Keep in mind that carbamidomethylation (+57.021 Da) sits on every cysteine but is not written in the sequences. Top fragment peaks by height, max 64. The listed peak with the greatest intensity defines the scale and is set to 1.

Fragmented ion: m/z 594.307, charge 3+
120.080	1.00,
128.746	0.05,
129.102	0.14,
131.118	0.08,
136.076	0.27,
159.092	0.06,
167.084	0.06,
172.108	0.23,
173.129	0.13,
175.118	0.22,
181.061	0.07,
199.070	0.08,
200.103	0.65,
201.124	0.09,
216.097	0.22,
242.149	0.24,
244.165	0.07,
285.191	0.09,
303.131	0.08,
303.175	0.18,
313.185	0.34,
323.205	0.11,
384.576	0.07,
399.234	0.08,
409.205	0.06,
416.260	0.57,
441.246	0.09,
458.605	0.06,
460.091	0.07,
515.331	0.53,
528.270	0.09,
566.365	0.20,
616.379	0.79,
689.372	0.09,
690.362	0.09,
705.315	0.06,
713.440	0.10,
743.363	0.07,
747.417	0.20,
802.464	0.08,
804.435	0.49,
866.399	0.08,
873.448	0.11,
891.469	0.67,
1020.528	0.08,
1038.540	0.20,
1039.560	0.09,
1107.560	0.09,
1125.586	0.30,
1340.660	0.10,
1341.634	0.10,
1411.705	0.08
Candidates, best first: {"(+43.01)-GVLQSQSFSGMTVLQR": "good, 85%"}
Intensity explained: 78%
Cleavages seen: 14 of 15
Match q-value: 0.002
Source protein: Platelet glycoprotein V (GP5, P40197)
Species: Homo sapiens
Observed mass: 1779.899 Da
Ion assignments:
ion	m/z
y1	175.118
y2	303.175
y3	416.260
y4	515.331
y5	616.379
y6	747.417
y7	804.435
y8	891.469
y9	1038.540
y10	1125.586
y12	1340.660
b2	200.103
b3	313.185
b4	441.246
b5	528.270
b7	743.363
y3-17	399.234
y8-18	873.448
y9-18	1020.528
y10-18	1107.560
a2	172.108
a3	285.191
internal TV-28	173.129
internal TV	201.124
internal QS	216.097
internal LQ	242.149
internal SQS	303.131
Imm-F	120.080

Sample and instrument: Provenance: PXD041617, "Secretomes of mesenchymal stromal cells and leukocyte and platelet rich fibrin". The sample was prepared from Homo sapiens. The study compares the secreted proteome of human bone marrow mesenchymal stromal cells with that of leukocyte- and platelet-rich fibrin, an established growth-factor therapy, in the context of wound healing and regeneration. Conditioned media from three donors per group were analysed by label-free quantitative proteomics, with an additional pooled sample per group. Experimental condition: material: L-PRF conditioned medium; extract: conditioned medium, 3 kDa ultrafiltration. Digestion: trypsin. Mass spectrometer: LTQ Orbitrap Elite. Fragmentation method: HCD.